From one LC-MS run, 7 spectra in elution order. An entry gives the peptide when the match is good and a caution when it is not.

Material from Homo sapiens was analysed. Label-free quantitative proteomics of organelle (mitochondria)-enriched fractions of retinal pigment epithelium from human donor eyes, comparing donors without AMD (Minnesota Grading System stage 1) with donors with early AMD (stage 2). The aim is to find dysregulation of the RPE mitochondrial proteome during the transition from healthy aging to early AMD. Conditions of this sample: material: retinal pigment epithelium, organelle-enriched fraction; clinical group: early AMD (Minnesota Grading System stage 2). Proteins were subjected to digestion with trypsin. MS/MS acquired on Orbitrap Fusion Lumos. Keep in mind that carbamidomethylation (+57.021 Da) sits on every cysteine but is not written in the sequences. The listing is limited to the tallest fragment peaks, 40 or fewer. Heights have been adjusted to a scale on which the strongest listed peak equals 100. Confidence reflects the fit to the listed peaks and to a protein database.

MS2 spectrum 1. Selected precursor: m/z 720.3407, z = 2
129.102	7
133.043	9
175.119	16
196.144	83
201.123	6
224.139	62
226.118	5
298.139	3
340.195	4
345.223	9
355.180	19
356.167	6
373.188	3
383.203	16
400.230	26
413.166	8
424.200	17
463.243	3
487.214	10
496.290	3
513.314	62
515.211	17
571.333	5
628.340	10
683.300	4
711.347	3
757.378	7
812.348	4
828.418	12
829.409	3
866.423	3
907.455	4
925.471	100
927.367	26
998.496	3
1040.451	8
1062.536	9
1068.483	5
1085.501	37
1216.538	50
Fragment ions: none
Candidates: no reliable match

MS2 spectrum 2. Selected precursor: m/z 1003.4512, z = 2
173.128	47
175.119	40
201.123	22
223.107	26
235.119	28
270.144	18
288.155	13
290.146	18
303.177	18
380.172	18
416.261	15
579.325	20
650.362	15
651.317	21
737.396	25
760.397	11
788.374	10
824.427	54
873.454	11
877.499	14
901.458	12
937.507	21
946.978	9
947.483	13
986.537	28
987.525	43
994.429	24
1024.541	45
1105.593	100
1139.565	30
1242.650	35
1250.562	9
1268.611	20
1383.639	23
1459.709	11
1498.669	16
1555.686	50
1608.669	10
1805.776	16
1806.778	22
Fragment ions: a2 (173.128) | y1 (175.119) | b2 (201.123) | int(VTS-H2O) (270.144) | int(VTS) (288.155) | y2 (290.146) | y15 (1805.776) | y15 13C (1806.778)
Candidates:
1. TVTSSDEMMKSYVAWDR: uncertain, 50%

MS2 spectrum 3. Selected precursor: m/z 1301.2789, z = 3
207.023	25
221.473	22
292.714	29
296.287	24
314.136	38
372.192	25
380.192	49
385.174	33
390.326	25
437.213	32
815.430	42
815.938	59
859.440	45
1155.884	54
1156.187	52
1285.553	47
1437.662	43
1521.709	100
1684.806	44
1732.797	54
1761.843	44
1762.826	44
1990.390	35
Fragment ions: none
Candidates: unassigned

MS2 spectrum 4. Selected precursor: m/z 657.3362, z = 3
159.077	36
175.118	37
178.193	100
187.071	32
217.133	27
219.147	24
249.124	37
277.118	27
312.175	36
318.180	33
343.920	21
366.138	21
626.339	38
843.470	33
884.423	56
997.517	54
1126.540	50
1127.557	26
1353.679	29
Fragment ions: a2 (159.077) | y1 (175.118) | b2 (187.071) | y2 (312.175) | int(GIF) (318.180) | y6 (626.339) | y8 (884.423) | y9 (997.517) | y10 (1126.540) | y12 (1353.679)
Candidates:
1. GELGIFVQEIQ[Deamidated]EGSVAHR: probable, 90%

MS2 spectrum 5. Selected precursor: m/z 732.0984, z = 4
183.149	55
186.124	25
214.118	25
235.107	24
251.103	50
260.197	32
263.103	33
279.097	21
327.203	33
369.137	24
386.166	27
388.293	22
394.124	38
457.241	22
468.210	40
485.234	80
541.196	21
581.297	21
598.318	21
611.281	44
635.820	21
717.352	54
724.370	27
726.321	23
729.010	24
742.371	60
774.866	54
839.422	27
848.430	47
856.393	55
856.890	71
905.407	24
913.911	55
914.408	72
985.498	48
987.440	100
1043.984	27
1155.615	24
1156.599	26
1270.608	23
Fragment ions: int(VN-CO) (186.124) | int(VN) (214.118) | int(FD-CO) (235.107) | int(DY-CO) (251.103) | y2 (260.197) | int(FD) (263.103) | int(DY) (279.097) | int(NVI) (327.203) | b4-NH3 (369.137) | b4 (386.166) | y3 (388.293) | int(DYD) (394.124) | a5 (457.241) | b5-NH3 (468.210) | b5 (485.234) | int(FDYD) (541.196) | b6-NH3 (581.297) | b6 (598.318) | y11^2+ (635.820) | y12^2+ (717.352) | b8-H2O (724.370) | b8 (742.371) | y13^2+ (774.866) | b9 (839.422) | y7 (848.430) | y14^2+ (856.393) | y14^2+ 13C (856.890) | y15-NH3^2+ (905.407) | y15^2+ (913.911) | y15^2+ 13C (914.408) | y8 (985.498) | y16^2+ (987.440) | y17^2+ (1043.984) | y10 (1155.615) | y11 (1270.608)
Candidates:
1. N[Deamidated]GVNVISGPIFDYDYDGLHDTEDKIK: favoured, 80%
2. NGVN[Deamidated]VISGPIFDYDYDGLHDTEDKIK: outside chance, 15%
These differ only in where the modification sits.

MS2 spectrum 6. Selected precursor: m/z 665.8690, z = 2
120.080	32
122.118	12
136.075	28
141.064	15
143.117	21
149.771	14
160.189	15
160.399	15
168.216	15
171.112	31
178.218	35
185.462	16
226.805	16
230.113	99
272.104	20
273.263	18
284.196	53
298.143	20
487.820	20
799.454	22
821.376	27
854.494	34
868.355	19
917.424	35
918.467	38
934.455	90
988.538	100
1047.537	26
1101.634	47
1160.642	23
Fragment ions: a2 (143.117) | b2 (171.112) | y2 (230.113) | b3 (284.196) | y7 (821.376) | y8-NH3 (917.424) | y8 (934.455) | b9 (988.538) | y9 (1047.537) | b10 (1101.634) | y10 (1160.642)
Candidates:
1. VALILQNVDLPN and a sodium ion in place of a proton (+21.982 Da), position not fixed by the fragments: probable, 90%

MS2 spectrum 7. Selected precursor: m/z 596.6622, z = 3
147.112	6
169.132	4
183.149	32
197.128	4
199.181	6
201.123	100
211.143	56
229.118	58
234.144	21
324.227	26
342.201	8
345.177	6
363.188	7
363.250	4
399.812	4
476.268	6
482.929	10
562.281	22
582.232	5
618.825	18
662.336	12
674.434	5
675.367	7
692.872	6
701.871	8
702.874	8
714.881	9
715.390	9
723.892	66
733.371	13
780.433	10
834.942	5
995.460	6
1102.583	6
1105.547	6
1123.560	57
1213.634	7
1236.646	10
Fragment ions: none
Candidates: unassigned